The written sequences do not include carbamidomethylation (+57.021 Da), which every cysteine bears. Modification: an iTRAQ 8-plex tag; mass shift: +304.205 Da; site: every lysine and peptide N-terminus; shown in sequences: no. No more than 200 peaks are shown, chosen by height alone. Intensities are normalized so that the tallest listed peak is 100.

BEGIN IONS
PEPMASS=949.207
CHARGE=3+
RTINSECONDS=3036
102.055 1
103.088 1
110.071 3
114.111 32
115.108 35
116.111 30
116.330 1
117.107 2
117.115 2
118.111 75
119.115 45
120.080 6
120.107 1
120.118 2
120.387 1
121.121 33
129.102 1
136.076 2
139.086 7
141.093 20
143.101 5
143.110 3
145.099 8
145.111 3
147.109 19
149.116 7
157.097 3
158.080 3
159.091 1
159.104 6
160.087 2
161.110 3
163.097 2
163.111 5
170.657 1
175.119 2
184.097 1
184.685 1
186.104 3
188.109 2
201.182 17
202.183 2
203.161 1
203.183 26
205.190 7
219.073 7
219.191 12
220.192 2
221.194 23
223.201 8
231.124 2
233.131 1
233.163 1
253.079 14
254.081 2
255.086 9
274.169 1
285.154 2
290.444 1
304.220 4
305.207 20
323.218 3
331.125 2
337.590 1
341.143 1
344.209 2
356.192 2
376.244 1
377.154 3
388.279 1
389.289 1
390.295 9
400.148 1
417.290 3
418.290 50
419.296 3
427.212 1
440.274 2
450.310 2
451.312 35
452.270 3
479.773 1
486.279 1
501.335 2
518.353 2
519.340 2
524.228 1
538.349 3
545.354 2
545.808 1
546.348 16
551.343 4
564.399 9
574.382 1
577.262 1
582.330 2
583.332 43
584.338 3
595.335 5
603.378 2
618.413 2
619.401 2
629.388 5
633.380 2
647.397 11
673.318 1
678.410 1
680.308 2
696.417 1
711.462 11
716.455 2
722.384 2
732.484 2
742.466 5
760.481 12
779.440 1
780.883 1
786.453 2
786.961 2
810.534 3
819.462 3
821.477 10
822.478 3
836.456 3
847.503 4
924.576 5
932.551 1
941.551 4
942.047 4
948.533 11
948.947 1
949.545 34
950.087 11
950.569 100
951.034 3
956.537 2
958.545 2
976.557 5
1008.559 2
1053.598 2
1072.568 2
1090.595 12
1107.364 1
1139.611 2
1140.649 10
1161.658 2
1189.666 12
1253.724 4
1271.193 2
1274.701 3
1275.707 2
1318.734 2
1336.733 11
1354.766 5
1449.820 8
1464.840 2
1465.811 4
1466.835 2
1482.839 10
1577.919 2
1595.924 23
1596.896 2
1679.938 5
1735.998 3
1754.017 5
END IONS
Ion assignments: y1 +K at 451.31, y2 +S at 538.35, y4 +PW at 821.48, y8 at 1274.70, b1 +I at 418.29, b2 +T at 519.34, b3 +V at 618.41, b6 +FNE at 1008.56, b7 +M at 1139.61, b8 2+ +K at 786.45, b11 2+ +PEN at 956.54, b2-H2O at 501.34, a1 at 390.30, Imm-E at 102.06, Imm-W at 159.09, tag reporter at 114.11, tag reporter at 115.11, tag reporter at 116.11, tag reporter at 117.11, tag reporter at 117.12, tag reporter at 118.11, tag reporter at 119.12, tag reporter at 120.11, tag reporter at 120.12, tag reporter at 121.12, b1 isotope at 419.30, b8 2+ isotope at 786.96, y4 isotope at 822.48, y8 isotope at 1275.71
Matches:
* ITVFNEMKPENIPWSK - very high, 99%
Modifications: only the fixed ones | Chemical formula: C110[13C]21H209N30[15N]3O34S | Calculated mass: 2844.5976 Da | Cleavages seen: 10 of 15 | Neutral mass: 2844.599 Da | Order not shown by the fragments: F4-E6, P9-N11, P13-W14

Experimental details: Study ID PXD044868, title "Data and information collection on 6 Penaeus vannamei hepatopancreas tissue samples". Species: Penaeus vannamei. Experimental condition: material: hepatopancreas; treatment: white spot syndrome virus infection; time: 12 h post infection. Cleaved with trypsin. The mass spectrometer was Q Exactive HF.